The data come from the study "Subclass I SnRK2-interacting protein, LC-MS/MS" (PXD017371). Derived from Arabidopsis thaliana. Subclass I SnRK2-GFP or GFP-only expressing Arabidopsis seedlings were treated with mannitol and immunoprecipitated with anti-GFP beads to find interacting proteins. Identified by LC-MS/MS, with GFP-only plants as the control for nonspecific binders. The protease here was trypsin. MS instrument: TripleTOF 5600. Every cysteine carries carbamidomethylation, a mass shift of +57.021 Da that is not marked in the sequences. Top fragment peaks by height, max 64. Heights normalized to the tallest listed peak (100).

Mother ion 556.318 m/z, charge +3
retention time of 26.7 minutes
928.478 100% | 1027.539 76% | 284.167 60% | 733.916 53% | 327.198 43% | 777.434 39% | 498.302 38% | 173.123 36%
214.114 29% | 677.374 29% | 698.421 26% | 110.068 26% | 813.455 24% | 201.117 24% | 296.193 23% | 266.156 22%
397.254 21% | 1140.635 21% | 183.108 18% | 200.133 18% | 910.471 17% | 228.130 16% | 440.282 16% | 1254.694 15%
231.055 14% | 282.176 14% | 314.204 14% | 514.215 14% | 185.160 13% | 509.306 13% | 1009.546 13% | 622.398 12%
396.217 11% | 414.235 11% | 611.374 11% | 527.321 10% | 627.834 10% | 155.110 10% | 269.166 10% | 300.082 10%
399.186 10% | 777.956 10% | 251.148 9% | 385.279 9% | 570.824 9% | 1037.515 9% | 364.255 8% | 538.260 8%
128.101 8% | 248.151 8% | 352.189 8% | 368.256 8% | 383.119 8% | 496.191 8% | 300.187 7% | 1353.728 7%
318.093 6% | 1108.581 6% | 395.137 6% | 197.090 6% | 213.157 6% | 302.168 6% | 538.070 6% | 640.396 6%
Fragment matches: [(284.167, "y2"), (397.254, "y3"), (498.302, "y4"), (698.421, "y6"), (813.455, "y7"), (928.478, "y8"), (1027.539, "y9"), (1140.635, "y10"), (570.824, "y10^2+"), (627.834, "y11^2+"), (1353.728, "y12"), (677.374, "y12^2+"), (733.916, "y13^2+"), (777.434, "y14^2+"), (314.204, "b3"), (527.321, "b5"), (640.396, "b6"), (910.471, "y8-H2O"), (1009.546, "y9-H2O"), (296.193, "b3-H2O"), (509.306, "b5-H2O"), (622.398, "b6-H2O"), (300.082, "int(DDS-H2O)"), (318.093, "int(DDS)"), (414.235, "int(SIVN)")]
Shortlist:
  LSIVNLVDDSLTIHK (near certain)
Modifications: none
Molecular formula: C74H127N19O24
Matched intensity: 56%